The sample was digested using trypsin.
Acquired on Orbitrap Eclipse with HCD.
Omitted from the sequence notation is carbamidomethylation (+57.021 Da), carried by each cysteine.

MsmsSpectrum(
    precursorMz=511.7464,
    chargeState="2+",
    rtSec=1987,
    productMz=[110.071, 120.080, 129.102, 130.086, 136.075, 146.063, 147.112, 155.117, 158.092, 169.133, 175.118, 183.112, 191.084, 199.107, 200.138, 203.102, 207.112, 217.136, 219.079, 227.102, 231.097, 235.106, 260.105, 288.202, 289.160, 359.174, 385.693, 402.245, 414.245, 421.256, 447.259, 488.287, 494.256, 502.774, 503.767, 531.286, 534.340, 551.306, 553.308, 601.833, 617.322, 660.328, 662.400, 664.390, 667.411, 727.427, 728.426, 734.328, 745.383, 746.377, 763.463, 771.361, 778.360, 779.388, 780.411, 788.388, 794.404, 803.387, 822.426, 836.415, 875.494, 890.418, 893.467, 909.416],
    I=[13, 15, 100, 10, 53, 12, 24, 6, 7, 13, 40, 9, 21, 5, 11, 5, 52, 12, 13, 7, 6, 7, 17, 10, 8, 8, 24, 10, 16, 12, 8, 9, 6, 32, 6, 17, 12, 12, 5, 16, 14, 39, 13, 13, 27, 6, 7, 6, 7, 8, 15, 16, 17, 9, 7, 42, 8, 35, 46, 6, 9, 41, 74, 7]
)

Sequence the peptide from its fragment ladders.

Precursor m/z 511.7464 at 2+ works out to 1021.478 Da neutral mass.

In the y series, reading runs from the C-terminus and begins at water plus a proton (19.018):
y1 175.118: +156.100 = R
y2 289.160: +114.042 = N
y3 402.245: +113.085 = L/I
y4 531.286: +129.041 = E
y5 660.328: +129.042 = E
y6 788.388: +128.060 = Q
The last y ion falls 234.10 short of MH+, which corresponds to tentatively A + Y, or F + S, or H + P, order unknown

b ions read from the N-terminal end; the starting point is a proton (1.007):
b2 235.106: +234.099 = tentatively A + Y, or F + S, or H + P, order unknown
b? 734.328: +499.222 = a gap that this step does not resolve
MH+ minus water minus the last b ion: 270.15 = tentatively N + R, order unknown

These steps get as far as (234.099 Da)QEELNR, leaving the gaps open. Mass does not tell L from I, so L stands for either.

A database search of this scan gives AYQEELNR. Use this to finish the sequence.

- AY: calculated 234.100, observed 234.099
The whole peptide comes to 1021.483 Da, against 1021.478 measured.

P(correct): 99%
Fragment assignments: 136.075 is immonium Y | 158.092 is y1-NH3 | 175.118 is y1 | 207.112 is a2 | 235.106 is b2 | 289.160 is y2 | 385.693 is y6-H2O++ | 402.245 is y3 | 531.286 is y4 | 660.328 is y5 | 734.328 is b6 | 771.361 is y6-NH3 | 788.388 is y6